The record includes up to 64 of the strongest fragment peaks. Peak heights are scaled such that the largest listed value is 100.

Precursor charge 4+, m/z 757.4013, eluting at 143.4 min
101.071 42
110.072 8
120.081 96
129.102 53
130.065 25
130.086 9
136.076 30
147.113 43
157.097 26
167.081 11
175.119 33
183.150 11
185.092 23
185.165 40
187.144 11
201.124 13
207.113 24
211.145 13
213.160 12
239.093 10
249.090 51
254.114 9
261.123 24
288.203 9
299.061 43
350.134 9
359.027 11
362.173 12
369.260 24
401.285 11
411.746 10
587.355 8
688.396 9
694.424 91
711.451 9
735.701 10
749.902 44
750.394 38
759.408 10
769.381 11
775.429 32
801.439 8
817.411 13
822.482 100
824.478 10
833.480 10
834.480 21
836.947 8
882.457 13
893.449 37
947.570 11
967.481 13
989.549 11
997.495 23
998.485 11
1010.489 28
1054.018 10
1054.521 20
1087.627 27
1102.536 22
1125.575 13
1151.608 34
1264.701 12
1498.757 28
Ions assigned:
101.071 Q immonium
120.081 F immonium
129.102 y1-H2O+
130.086 y1-NH3+
136.076 Y immonium
147.113 y1+
157.097 internal PS-CO
167.081 internal PS-H2O
183.150 internal PL-CO
185.092 internal PS
185.165 a2+
211.145 internal PL
213.160 b2+
261.123 internal PY
350.134 internal SFD
362.173 internal TPY
369.260 b3+
411.746 b7++
694.424 b6+
749.902 y12++
769.381 y6+
822.482 b7+
893.449 y15++
989.549 b9-NH3+
997.495 y8+
1010.489 y17++
1054.018 y18++
1054.521 y18++ isotope
1102.536 y19++
Potential peptides:
1) VIRPLDQPSSFDATPYIKDLFTC(cam)TIK picked at isotope +1 | 0.90
Modified residues: carbamidomethylation on C23
Elemental formula: C138H217N33O41S
Explained intensity: 59%
Backbone bonds with an ion: 11 of 25
From protein: Cullin-associated NEDD8-dissociated protein 1 (CAND1, Q86VP6)
Position in protein: 549-574
Observed mass: 3025.576 Da (M+1 peak)
Order taken from the database: V1-I2, P4-D6, S10-F11, D12-T14, P15-K18, D19-L20, F21-I25

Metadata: The sample was taken from Homo sapiens. Recorded for this sample: strain: primary erythroid progenitor (CFU-E) cells; material: whole cell lysate; clinical group: healthy donor; treatment: unstimulated, growth factor deprived; method: label-free LC-MS/MS, Q Exactive. The peptides result from digestion with trypsin. Fragmented by HCD.